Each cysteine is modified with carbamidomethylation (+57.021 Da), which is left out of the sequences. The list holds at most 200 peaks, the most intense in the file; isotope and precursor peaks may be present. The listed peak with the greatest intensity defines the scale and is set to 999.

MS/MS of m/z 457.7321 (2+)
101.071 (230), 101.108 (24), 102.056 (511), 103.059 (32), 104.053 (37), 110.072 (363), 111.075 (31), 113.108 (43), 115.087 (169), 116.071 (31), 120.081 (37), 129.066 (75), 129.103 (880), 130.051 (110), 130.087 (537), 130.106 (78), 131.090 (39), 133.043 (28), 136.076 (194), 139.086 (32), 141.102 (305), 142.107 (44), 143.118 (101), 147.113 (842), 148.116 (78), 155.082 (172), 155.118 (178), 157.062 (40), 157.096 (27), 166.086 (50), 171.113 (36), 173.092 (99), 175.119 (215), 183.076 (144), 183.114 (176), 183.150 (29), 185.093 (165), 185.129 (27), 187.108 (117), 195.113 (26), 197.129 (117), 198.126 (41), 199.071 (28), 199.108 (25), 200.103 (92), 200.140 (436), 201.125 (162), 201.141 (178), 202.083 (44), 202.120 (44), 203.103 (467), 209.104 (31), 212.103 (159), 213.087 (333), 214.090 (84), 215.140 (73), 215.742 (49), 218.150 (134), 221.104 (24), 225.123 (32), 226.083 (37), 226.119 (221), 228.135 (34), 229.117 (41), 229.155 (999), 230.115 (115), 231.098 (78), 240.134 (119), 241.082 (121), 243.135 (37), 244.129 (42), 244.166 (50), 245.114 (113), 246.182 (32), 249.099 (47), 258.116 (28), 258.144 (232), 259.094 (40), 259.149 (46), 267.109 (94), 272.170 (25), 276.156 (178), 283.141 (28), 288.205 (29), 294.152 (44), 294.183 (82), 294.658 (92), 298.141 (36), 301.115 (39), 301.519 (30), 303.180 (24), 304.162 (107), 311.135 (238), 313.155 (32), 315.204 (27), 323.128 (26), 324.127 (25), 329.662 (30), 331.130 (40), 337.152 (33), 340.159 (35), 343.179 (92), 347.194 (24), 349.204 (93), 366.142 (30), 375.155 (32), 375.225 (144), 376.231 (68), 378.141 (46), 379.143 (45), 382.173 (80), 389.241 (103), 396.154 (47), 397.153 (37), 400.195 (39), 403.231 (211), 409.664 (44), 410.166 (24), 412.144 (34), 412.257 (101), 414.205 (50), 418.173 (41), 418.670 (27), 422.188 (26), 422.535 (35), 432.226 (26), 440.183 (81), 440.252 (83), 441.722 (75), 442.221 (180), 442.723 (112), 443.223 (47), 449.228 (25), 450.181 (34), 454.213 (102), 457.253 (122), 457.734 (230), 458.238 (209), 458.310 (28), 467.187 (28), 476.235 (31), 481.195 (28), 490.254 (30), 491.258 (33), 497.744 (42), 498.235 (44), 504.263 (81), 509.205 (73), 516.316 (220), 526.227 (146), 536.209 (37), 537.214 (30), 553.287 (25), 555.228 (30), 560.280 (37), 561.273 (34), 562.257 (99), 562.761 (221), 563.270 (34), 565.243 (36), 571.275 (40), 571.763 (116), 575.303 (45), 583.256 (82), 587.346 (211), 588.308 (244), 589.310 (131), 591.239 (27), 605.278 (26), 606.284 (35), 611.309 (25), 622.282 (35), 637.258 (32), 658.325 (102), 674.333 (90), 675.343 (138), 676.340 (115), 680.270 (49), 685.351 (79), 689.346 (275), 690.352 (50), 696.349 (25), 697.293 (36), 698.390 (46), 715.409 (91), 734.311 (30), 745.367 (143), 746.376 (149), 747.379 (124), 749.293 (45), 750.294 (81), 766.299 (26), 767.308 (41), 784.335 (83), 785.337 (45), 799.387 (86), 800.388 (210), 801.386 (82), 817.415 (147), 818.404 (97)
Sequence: PQNADLEK 99%
Modifications: none
Monoisotopic mass: 913.4505 Da
Matched intensity: 29%
Bond coverage: 7 of 7
Taxon: Gallus gallus
Measured neutral mass: 913.450 Da
Identified fragments: 147.113 y1; 276.156 y2; 389.241 y3; 504.263 y4; 575.303 y5; 689.346 y6; 817.415 y7; 226.119 b2; 340.159 b3; 526.227 b5; 129.103 y1-H2O; 130.087 y1-NH3; 258.144 y2-H2O; 799.387 y7-H2O; 800.388 y7-NH3; 509.205 b5-NH3; 622.282 b6-NH3; 198.126 a2; 498.235 a5; 457.734 parent++; 101.071 imm(Q); 101.108 imm(K); 102.056 imm(E); 103.059 imm(E) isotope; 130.106 y1-H2O isotope; 131.090 y1-NH3 isotope; 148.116 y1 isotope; 259.149 y2-H2O isotope; 458.238 parent++ isotope; 690.352 y6 isotope; 801.386 y7-NH3 isotope

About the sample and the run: Sample details: organism: Gallus gallus; fraction: high-pH fraction 7. Proteins were proteolysed with trypsin. Fragmentation by HCD; spectra measured on Q Exactive.